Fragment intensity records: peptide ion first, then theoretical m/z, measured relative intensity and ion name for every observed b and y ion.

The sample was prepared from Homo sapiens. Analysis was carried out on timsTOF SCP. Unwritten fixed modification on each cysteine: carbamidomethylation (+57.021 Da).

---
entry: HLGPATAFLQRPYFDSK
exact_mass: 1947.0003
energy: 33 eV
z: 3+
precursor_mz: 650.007
peak_list:
  - [234.145, 72, "y_2"]
  - [251.150, 70, "b_2"]
  - [308.172, 36, "b_3"]
  - [349.172, 57, "y_3"]
  - [398.211, 78, "b_8^2"]
  - [476.262, 29, "b_5"]
  - [496.240, 36, "y_4"]
  - [577.304, 35, "y_9^2"]
  - [596.833, 63, "b_11^2"]
  - [648.346, 17, "b_7"]
  - [650.838, 31, "y_10^2"]
  - [736.880, 52, "y_12^2"]
  - [756.356, 44, "y_6"]
  - [772.399, 52, "y_13^2"]
  - [795.415, 25, "b_8"]
  - [800.425, 59, "b_14^2"]
  - [820.925, 33, "y_14^2"]
  - [849.436, 100, "y_15^2"]
  - [857.939, 50, "b_15^2"]
  - [901.455, 64, "b_16^2"]
  - [905.978, 49, "y_16^2"]
  - [908.499, 40, "b_9"]
  - [912.457, 32, "y_7"]
  - [1040.516, 13, "y_8"]
  - [1153.600, 17, "y_9"]
  - [1300.668, 36, "y_10"]

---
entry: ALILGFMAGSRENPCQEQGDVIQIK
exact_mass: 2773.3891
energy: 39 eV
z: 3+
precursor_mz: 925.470
peak_list:
  - [298.213, 53, "b_3"]
  - [468.318, 67, "b_5"]
  - [501.340, 30, "y_4"]
  - [559.313, 79, "b_11^2"]
  - [615.386, 52, "b_6"]
  - [623.834, 62, "b_12^2"]
  - [680.856, 67, "b_13^2"]
  - [707.853, 72, "y_12^2"]
  - [715.435, 6, "y_6"]
  - [729.382, 81, "b_14^2"]
  - [746.427, 28, "b_7"]
  - [772.456, 42, "y_7"]
  - [817.464, 47, "b_8"]
  - [874.486, 13, "b_9"]
  - [907.447, 39, "y_15^2"]
  - [950.963, 60, "y_16^2"]
  - [979.473, 59, "y_17^2"]
  - [1014.992, 45, "y_18^2"]
  - [1029.557, 30, "y_9"]
  - [1080.512, 54, "y_19^2"]
  - [1154.047, 100, "y_20^2"]

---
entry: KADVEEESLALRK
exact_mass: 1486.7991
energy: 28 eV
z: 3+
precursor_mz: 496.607
peak_list:
  - [244.171, 24, "y_4^2"]
  - [300.713, 18, "y_5^2"]
  - [303.214, 21, "y_2"]
  - [315.166, 22, "b_3"]
  - [336.664, 26, "b_6^2"]
  - [344.229, 27, "y_6^2"]
  - [401.185, 25, "b_7^2"]
  - [408.751, 15, "y_7^2"]
  - [414.235, 10, "b_4"]
  - [416.298, 38, "y_3"]
  - [444.701, 32, "b_8^2"]
  - [473.272, 12, "y_8^2"]
  - [487.335, 100, "y_4"]
  - [537.793, 32, "y_9^2"]
  - [543.277, 21, "b_5"]
  - [587.327, 21, "y_10^2"]
  - [600.419, 40, "y_5"]
  - [644.841, 13, "y_11^2"]
  - [671.354, 13, "b_12^2"]
  - [672.320, 15, "b_6"]
  - [680.359, 22, "y_12^2"]
  - [687.451, 30, "y_6"]
  - [801.362, 26, "b_7"]
  - [816.494, 21, "y_7"]
  - [888.395, 19, "b_8"]
  - [945.536, 15, "y_8"]
  - [1001.479, 6, "b_9"]
  - [1072.516, 7, "b_10"]
  - [1074.579, 12, "y_9"]

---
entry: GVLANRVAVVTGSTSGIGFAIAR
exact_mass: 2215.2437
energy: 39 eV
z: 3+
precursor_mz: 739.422
peak_list:
  - [246.156, 62, "y_2"]
  - [270.181, 62, "b_3"]
  - [355.719, 77, "b_7^2"]
  - [359.240, 47, "y_3"]
  - [391.238, 50, "b_8^2"]
  - [430.277, 53, "y_4"]
  - [440.772, 100, "b_9^2"]
  - [490.306, 15, "b_10^2"]
  - [496.780, 66, "y_10^2"]
  - [569.341, 61, "b_12^2"]
  - [577.346, 49, "y_5"]
  - [611.362, 41, "b_6"]
  - [634.367, 60, "y_6"]
  - [747.451, 45, "y_7"]
  - [781.468, 30, "b_8"]
  - [804.473, 33, "y_8"]
  - [880.536, 75, "b_9"]
  - [881.502, 37, "y_18^2"]
  - [891.505, 44, "y_9"]
  - [979.605, 42, "b_10"]
  - [992.552, 21, "y_10"]
  - [1080.652, 46, "b_11"]
  - [1136.606, 34, "y_12"]
  - [1137.674, 34, "b_12"]
  - [1237.654, 42, "y_13"]

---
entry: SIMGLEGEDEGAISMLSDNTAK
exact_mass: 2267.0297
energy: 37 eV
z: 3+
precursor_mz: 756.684
peak_list:
  - [374.695, 59, "y_7^2"]
  - [502.269, 23, "b_5"]
  - [635.299, 45, "y_6"]
  - [748.384, 60, "y_7"]
  - [879.424, 10, "y_8"]
  - [966.456, 100, "y_9"]
  - [1079.540, 32, "y_10"]